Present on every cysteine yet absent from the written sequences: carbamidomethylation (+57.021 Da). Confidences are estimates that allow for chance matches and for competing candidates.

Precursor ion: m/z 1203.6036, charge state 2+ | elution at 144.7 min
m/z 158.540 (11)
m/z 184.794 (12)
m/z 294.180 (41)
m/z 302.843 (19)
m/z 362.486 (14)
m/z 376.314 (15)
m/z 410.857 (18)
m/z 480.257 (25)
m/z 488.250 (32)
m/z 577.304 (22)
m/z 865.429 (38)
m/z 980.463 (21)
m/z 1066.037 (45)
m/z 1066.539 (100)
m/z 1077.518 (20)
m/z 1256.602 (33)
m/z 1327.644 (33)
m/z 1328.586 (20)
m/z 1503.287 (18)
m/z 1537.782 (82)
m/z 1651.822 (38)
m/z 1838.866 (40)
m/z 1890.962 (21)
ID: GAFPPVWNPIAYLDYNNLWR
P(correct): 90%
Molecular formula: C117H160N28O28 | Theoretical neutral mass: 2405.1957 Da | Matched intensity: 64% | Bonds covered: 7 of 19 | Protein match: Amine oxidase [flavin-containing] A (MAOA, P21397) | Protein positions: 110-129 | Neutral mass: 2405.193 Da | Stretches of unproven order: G1-F3, P4-W7, P9-I10, Y12-L13, Y15-R20
Labelled peaks: y6 at 865.43, y7 at 980.46, y9 at 1256.60, y10 at 1327.64, y12 at 1537.78, y13 at 1651.82, y17^2 at 1066.04, int PPV at 294.18, int PPVW at 480.26, y17^2 13C at 1066.54

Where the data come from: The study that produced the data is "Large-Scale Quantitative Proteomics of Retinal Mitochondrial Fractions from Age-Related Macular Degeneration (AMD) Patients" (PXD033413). Source organism: Homo sapiens. Sample details: material: retinal pigment epithelium, organelle-enriched fraction; clinical group: no AMD (Minnesota Grading System stage 1). The proteins were cleaved with trypsin. Source instrument: Orbitrap Fusion Lumos.